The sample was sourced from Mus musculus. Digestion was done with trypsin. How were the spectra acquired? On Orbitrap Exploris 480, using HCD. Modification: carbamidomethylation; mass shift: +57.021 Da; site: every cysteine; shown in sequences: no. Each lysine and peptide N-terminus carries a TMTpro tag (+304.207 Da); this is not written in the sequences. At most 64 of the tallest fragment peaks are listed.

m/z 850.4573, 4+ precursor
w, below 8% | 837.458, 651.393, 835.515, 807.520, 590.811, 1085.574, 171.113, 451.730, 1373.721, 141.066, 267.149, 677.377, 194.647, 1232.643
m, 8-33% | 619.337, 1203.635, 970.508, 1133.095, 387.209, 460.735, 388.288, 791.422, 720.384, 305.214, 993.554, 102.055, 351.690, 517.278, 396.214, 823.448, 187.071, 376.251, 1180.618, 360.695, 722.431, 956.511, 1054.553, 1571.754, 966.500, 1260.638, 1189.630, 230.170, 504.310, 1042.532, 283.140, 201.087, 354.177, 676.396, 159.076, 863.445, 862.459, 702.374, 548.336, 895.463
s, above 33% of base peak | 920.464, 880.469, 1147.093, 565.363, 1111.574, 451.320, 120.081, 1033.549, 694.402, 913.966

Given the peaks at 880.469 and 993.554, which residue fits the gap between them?
The two peaks differ by 113.085; this matches leucine or isoleucine (L/I), residue mass 113.084.

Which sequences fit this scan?
AQDTAELFFEDVRLPANALLGEENK
Reliability: near certain, 99%

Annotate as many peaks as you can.
451.320 = y1+ | 565.363 = y2+ | 694.402 = y3+ | 823.448 = y4+ | 880.469 = y5+ | 993.554 = y6+ | 376.251 = b1+ | 504.310 = b2+ | 619.337 = b3+ | 720.384 = b4+ | 791.422 = b5+ | 920.464 = b6+ | 1033.549 = b7+ | 1180.618 = b8+ | 1571.754 = b11+ | 913.966 = b13++ | 970.508 = b14++ | 1054.553 = b16++ | 1111.574 = b17++ | 1147.093 = b18++ | 1203.635 = b19++ | 548.336 = y2-NH3+ | 676.396 = y3-H2O+ | 677.377 = y3-NH3+ | 862.459 = y5-H2O+ | 863.445 = y5-NH3+ | 702.374 = b4-H2O+ | 159.076 = int(GE-CO) | 171.113 = int(LG) | 187.071 = int(GE) | 201.087 = int(AE) | 283.140 = int(PAN) | 354.177 = int(PANA) | 102.055 = imm(E) | 120.081 = imm(F) | 305.214 = whole tag

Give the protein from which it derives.
Long-chain specific acyl-CoA dehydrogenase, mitochondrial (Acadl, P51174), residues 255 to 279.

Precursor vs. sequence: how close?
Against the calculated m/z of 850.4576, the error is -0.4 ppm.

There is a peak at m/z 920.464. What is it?
The signal at m/z 920.464 is annotated b6+: the first 6 residues (AQDTAE), charge 1+.